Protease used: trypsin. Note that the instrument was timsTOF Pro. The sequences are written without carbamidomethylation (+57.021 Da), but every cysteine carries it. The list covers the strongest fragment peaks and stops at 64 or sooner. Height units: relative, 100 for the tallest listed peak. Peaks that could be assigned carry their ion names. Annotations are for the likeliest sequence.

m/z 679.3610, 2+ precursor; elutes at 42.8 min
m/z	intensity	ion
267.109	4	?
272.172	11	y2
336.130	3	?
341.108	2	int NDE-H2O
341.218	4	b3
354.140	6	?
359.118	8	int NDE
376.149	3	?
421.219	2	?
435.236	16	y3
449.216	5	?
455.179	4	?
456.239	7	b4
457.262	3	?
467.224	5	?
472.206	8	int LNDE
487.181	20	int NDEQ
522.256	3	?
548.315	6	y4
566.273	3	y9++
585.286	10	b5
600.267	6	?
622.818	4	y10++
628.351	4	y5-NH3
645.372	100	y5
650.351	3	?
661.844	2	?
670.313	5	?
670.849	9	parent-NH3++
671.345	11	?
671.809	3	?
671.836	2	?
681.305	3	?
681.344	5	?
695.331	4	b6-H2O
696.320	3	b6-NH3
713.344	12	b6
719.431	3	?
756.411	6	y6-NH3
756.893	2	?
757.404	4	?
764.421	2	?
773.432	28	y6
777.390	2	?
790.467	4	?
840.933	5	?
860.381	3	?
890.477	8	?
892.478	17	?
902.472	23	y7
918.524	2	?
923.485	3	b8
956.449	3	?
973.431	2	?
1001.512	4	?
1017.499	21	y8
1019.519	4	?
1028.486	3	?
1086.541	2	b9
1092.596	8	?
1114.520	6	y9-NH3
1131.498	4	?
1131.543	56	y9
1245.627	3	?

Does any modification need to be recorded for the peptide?
The answer is no.

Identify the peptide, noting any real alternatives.
1. LLNDEQPLYPR: 99%
Probably mixed in: EHSIPFLETSAK/2 at m/z 679.85, with b2 267.11; b3 354.14; b4 467.22; y8 892.48; y10 1092.60